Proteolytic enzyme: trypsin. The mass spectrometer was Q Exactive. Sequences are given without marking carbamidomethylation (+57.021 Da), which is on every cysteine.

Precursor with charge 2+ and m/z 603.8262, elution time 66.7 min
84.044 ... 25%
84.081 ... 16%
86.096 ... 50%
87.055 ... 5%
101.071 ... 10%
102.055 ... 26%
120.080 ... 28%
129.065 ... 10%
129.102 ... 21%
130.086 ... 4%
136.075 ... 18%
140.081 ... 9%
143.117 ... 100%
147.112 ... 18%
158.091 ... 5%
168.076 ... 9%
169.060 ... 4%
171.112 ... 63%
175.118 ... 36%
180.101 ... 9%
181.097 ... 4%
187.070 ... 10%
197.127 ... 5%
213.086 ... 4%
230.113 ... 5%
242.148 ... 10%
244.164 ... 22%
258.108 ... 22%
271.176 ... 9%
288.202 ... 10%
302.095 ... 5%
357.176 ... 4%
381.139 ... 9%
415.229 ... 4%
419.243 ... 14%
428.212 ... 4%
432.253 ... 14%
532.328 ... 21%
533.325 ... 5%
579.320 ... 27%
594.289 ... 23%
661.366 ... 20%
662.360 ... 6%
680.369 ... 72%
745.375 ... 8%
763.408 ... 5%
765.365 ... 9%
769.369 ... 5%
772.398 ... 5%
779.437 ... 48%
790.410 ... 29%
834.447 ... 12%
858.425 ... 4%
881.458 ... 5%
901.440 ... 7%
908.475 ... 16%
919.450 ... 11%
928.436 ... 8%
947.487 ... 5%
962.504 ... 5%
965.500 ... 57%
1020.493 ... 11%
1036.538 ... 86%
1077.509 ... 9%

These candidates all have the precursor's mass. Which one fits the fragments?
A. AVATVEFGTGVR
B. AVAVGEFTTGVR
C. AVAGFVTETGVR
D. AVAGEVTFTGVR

Best fit: D

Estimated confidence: firm
Annotated peaks: 84.044 (E-H2O immonium); 101.071 (int. AG-CO); 102.055 (E immonium); 120.080 (F immonium); 129.065 (int. AG); 143.117 (a2); 158.091 (y1-NH3); 169.060 (int. GE-H2O); 171.112 (b2); 175.118 (y1); 187.070 (int. GE); 242.148 (b3); 258.108 (int. AGE); 357.176 (int. VAGE); 415.229 (y4-NH3); 428.212 (b5); 432.253 (y4); 579.320 (y5); 662.360 (y6-H2O); 680.369 (y6); 779.437 (y7); 858.425 (b9-H2O); 908.475 (y8); 947.487 (y9-H2O); 965.500 (y9); 1036.538 (y10)